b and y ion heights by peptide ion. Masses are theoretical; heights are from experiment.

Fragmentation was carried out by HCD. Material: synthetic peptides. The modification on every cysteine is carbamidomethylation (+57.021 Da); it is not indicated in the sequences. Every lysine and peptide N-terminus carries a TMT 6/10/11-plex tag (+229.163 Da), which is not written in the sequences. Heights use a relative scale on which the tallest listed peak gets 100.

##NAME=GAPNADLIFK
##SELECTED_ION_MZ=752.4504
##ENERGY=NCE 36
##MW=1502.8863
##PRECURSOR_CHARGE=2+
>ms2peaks
287.192=33 b1
358.229=95 b2
376.276=46 y1
455.282=2 b3
523.344=71 y2
569.324=14 b4
573.840=3 y8^2
609.358=1 y9^2
636.428=33 y3
640.362=10 b5
749.512=63 y4
755.389=100 b6
864.539=17 y5
868.473=40 b7
935.576=11 y6
981.557=43 b8
1049.619=8 y7
1128.625=17 b9
1146.672=69 y8
1217.709=7 y9
//

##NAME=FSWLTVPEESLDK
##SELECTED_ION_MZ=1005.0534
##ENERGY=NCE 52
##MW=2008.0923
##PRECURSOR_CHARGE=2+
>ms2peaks
376.276=34 y1
377.239=90 b1
464.271=100 b2
491.303=7 y2
650.350=31 b3
691.419=2 y4
763.434=11 b4
820.461=3 y5
864.482=2 b5
//

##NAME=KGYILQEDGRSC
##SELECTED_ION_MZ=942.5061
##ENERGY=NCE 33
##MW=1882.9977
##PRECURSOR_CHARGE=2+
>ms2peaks
179.048=13 y1
266.081=8 y2
422.182=2 y3
479.203=100 y4
581.373=5 b6^2
587.428=29 b1
594.230=15 y5
644.450=6 b2
645.895=6 b7^2
703.408=14 b8^2
723.273=4 y6
731.919=6 b9^2
807.513=10 b3
809.969=24 b10^2
851.331=5 y7
853.486=18 b11^2
920.597=11 b4
964.415=6 y8
1033.681=7 b5
1077.499=4 y9
1161.740=5 b6
1290.782=6 b7
1297.584=14 y11
1405.809=35 b8
//

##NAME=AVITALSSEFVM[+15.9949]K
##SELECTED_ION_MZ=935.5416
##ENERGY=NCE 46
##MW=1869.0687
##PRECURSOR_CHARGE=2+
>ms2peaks
301.207=100 b1
376.276=17 y1
400.276=80 b2
513.360=32 b3
614.407=27 b4
685.445=19 b5
798.529=7 b6
885.561=3 b7
1101.635=1 b9
//

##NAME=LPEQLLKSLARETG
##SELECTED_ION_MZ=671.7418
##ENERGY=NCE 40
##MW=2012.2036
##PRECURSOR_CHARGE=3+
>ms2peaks
177.087=5 y2
306.130=1 y3
343.254=100 b1
440.307=2 b2
462.231=6 y4
533.268=7 y5
545.825=5 y8^2
569.350=19 b3
602.367=5 y9^2
640.921=14 b7^2
646.352=6 y6
658.909=5 y10^2
684.437=13 b8^2
697.408=20 b4
722.938=15 y11^2
733.384=16 y7
740.979=7 b9^2
776.497=7 b10^2
787.459=7 y12^2
810.492=9 b5
835.986=93 y13^2
923.576=4 b6
1090.642=6 y8
1203.726=6 y9
1316.810=4 y10
1444.869=2 y11
//

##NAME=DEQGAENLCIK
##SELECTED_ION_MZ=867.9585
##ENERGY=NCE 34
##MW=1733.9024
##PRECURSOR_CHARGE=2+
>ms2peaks
345.197=66 b1
376.276=100 y1
474.240=54 b2
489.360=34 y2
602.298=37 b3
631.342=2 y9^2
649.390=44 y3
659.320=24 b4
730.357=30 b5
762.474=17 y4
876.517=23 y5
973.442=30 b7
1005.560=11 y6
1076.597=5 y7
1086.526=17 b8
1133.619=15 y8
1246.557=12 b9
1261.677=5 y9
1359.641=6 b10
1390.720=5 y10
//

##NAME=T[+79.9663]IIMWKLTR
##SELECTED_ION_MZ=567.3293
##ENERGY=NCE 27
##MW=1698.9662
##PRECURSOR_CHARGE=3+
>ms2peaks
175.119=54 y1
411.184=54 b1
466.798=28 y5^2
524.268=8 b2
532.318=91 y6^2
588.860=51 y7^2
637.352=33 b3
645.402=100 y8^2
656.369=36 b6^2
712.911=28 b7^2
763.435=36 b8^2
//